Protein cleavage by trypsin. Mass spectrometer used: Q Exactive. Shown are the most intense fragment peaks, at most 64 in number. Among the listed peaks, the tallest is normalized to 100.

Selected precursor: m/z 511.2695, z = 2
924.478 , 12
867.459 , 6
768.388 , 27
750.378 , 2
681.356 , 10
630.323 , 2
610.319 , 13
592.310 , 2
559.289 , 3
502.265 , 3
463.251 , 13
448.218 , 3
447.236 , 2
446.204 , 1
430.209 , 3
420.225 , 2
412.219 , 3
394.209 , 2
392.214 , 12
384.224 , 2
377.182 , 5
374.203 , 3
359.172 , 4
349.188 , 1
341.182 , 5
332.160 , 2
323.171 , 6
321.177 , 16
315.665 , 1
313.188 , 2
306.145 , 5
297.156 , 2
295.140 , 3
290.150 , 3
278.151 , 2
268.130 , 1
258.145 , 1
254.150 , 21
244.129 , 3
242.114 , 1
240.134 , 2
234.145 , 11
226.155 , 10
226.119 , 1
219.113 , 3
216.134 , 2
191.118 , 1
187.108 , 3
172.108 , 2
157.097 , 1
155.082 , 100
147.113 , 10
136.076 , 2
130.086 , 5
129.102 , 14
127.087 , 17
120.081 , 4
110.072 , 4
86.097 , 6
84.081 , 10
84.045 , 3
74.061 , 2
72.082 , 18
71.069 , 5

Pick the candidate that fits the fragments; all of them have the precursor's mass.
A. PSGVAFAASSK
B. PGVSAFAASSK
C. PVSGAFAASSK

Final answer: B, PGVSAFAASSK. b and y ions matched: 13 for A, 16 for B and 12 for C.

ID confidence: high, 99%
Peak assignments:
m/z 72.08: imm. V
m/z 84.08: imm. K-NH3
m/z 120.08: imm. F
m/z 127.09: a2
m/z 129.10: y1-H2O
m/z 130.09: y1-NH3
m/z 147.11: y1
m/z 155.08: b2
m/z 157.10: GV internal
m/z 187.11: VS internal
m/z 191.12: AF-CO internal
m/z 216.13: y2-H2O
m/z 219.11: AF internal
m/z 226.12: GVS-H2O internal
m/z 226.16: a3
m/z 234.15: y2
m/z 240.13: VSA-H2O internal
m/z 244.13: GVS internal
m/z 254.15: b3
m/z 258.15: VSA internal
m/z 290.15: AFA internal
m/z 306.15: SAF internal
m/z 313.19: a4
m/z 321.18: y3
m/z 323.17: b4-H2O
m/z 341.18: b4
m/z 374.20: y4-H2O
m/z 377.18: SAFA internal
m/z 384.22: a5
m/z 392.21: y4
m/z 394.21: b5-H2O
m/z 412.22: b5
m/z 463.25: y5
m/z 502.27: precursor-H2O^2
m/z 559.29: b6
m/z 592.31: y6-H2O
m/z 610.32: y6
m/z 630.32: b7
m/z 681.36: y7
m/z 750.38: y8-H2O
m/z 768.39: y8
m/z 867.46: y9
m/z 924.48: y10